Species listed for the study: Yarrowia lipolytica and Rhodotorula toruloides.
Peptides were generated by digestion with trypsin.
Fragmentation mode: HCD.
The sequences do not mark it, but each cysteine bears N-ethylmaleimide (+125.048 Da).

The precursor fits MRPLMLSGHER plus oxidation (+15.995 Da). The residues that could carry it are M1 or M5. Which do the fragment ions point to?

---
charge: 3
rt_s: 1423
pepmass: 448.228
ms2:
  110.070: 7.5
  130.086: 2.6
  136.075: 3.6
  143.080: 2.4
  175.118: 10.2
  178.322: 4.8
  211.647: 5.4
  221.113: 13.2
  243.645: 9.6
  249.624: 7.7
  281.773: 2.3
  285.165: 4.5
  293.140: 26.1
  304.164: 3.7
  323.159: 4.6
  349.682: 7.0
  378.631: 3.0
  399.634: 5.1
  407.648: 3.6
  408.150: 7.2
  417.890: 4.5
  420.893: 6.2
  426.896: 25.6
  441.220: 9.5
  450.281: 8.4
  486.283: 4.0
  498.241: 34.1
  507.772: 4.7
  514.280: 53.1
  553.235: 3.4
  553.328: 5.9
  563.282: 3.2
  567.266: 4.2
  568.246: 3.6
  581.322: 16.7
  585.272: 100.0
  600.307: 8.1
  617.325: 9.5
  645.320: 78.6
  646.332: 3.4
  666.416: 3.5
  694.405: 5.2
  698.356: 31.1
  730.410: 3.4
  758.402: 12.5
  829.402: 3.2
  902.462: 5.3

b4 at 514.280 and y7 at 829.402 can be matched with the modification on M1, but not with it on M5. The position is M1, as in M[Oxidation]RPLMLSGHER.

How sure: high
Fragment matches:
* 175.12 = y1
* 304.16 = y2
* 441.22 = y3
* 221.11 = y3^2
* 498.24 = y4
* 249.62 = y4^2
* 585.27 = y5
* 293.14 = y5^2
* 698.36 = y6
* 349.68 = y6^2
* 829.40 = y7
* 514.28 = b4
* 645.32 = b5
* 758.40 = b6
* 902.46 = b8
* 567.27 = y5-H2O
* 568.25 = y5-NH3
* 450.28 = b4-CH4SO
* 581.32 = b5-CH4SO
* 694.41 = b6-CH4SO
* 486.28 = a4
* 617.33 = a5
* 730.41 = a6
* 426.90 = p-CH4SO^3
* 110.07 = imm H